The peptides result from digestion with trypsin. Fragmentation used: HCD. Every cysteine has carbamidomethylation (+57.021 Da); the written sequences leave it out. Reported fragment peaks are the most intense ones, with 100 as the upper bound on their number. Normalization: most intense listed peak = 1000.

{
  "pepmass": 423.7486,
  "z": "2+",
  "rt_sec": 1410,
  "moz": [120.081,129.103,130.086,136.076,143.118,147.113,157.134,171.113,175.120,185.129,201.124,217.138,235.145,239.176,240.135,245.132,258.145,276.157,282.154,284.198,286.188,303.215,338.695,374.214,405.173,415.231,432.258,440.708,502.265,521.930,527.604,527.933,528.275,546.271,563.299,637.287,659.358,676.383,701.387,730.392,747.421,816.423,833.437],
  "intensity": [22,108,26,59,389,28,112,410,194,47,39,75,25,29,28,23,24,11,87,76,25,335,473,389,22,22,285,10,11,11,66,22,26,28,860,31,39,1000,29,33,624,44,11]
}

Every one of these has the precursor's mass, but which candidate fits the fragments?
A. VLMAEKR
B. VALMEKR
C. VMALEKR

B

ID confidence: confident
Peaks accounted for: 175.120 is y1, 303.215 is y2, 432.258 is y3, 563.299 is y4, 282.154 is y4++, 676.383 is y5, 338.695 is y5++, 747.421 is y6, 374.214 is y6++, 171.113 is b2, 284.198 is b3, 286.188 is y2-NH3, 546.271 is y4-NH3, 659.358 is y5-NH3, 730.392 is y6-NH3, 143.118 is a2, 157.134 is internal AL-CO, 185.129 is internal AL, 217.138 is internal LM-CO, 240.135 is internal EK-H2O, 245.132 is internal LM, 258.145 is internal EK